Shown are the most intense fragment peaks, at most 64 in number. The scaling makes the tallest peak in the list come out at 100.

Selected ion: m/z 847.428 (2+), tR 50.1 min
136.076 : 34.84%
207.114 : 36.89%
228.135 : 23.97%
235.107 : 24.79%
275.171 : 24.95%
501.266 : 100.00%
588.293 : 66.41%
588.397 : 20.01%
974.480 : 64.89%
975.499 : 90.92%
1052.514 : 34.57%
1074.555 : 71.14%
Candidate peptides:
1. YASADLVSLWSPEQK, probability 90%
Modifications: none | Molecular formula: C77H116N18O25 | Share of listed intensity explained: 59% | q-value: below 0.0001 | Protein match: Adenylosuccinate lyase (RAM_46505, A0A9R0P7W0) | Location: 15-29 | Precursor neutral mass: 1692.841 Da | Residues whose order the peaks leave open: Y1-A2, S3-V7, S8-W10, P12-E13, Q14-K15
Ion assignments:
275.171 y2
501.266 y4
588.293 y5
974.480 y8
235.107 b2
207.114 a2
136.076 imm(Y)

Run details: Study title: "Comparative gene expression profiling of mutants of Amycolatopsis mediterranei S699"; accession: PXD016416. Sample origin: Amycolatopsis mediterranei S699. Sample details: material: cells. Proteins were subjected to digestion with trypsin. What were the spectra measured on? Q Exactive.